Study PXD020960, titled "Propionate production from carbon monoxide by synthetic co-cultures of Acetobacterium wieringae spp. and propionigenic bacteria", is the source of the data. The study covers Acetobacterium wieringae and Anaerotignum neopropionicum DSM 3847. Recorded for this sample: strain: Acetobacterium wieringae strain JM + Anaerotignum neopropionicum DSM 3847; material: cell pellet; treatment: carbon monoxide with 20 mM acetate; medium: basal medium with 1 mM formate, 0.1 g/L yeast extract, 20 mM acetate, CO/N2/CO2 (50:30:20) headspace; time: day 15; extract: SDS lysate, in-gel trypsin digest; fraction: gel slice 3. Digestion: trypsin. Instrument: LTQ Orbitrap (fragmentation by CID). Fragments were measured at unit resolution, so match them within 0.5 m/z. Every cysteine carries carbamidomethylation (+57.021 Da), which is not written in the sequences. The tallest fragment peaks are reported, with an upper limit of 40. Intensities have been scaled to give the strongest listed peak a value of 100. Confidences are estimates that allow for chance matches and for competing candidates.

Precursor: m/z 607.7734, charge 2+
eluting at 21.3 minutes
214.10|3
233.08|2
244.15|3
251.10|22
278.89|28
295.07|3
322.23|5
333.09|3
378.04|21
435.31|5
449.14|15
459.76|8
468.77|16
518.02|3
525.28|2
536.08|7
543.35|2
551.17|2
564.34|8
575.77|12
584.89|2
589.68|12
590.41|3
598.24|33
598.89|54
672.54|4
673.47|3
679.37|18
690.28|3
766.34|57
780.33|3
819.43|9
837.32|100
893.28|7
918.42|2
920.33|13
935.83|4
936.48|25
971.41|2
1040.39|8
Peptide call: DYVASDELM[Oxidation]R - high
Modified residues: oxidation on M9
Chemical formula: C50H79N13O20S
Calculated mass: 1213.5285 Da
Bonds covered: 8 of 9
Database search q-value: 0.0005
Protein match: AAA domain (Dynein-related subfamily) (CLNEO_01770, A0A136WHT1)
Organism: Anaerotignum neopropionicum
Residues whose order the peaks leave open: D1-Y2
What each peak is:
mz,ion
322.23,y2
435.31,y3
564.34,y4
679.37,y5
766.34,y6
837.32,y7
936.48,y8
468.77,y8(2+)
278.89,b2
378.04,b3
449.14,b4
536.08,b5
780.33,b7
893.28,b8
1040.39,b9
819.43,y7-18
918.42,y8-18
459.76,y8-18(2+)
251.10,a2
598.89,parent-18(2+)